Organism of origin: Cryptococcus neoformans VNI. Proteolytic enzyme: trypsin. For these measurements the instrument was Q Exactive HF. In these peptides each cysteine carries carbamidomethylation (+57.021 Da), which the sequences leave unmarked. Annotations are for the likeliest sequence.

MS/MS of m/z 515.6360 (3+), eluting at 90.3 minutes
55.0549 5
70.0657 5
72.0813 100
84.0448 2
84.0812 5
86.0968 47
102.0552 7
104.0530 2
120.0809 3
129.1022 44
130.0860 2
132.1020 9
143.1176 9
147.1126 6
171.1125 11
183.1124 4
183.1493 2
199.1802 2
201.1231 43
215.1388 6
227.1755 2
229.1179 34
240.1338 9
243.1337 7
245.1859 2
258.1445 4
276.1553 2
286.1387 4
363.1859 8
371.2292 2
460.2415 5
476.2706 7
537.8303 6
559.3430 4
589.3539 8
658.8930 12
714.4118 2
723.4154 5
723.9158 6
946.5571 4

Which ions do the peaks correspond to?
147.1126 y1 | 276.1553 y2 | 363.1859 y3 | 476.2706 y4 | 589.3539 y5 | 946.5571 y8 | 537.8303 y9++ | 658.8930 y11++ | 723.4154 y12++ | 229.1179 b2 | 129.1022 y1-H2O | 130.0860 y1-NH3 | 258.1445 y2-H2O | 714.4118 y12-H2O++ | 201.1231 a2 | 199.1802 internal-IL-CO | 215.1388 internal-EL-CO | 227.1755 internal-IL | 243.1337 internal-EL | 371.2292 internal-LEK | 70.0657 imm(P) | 72.0813 imm(V) | 84.0448 imm(E-H2O) | 84.0812 imm(K-NH3) | 86.0968 imm(L/I) | 102.0552 imm(E) | 120.0809 imm(F) | 723.9158 y12++ iso1

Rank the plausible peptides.
* VELEKPFILLSEK (confidence 0.99)

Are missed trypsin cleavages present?
Missed sites: 0.

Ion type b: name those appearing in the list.
b2.

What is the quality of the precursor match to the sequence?
The m/z calculates to 515.6360, so the error is 0.0 ppm.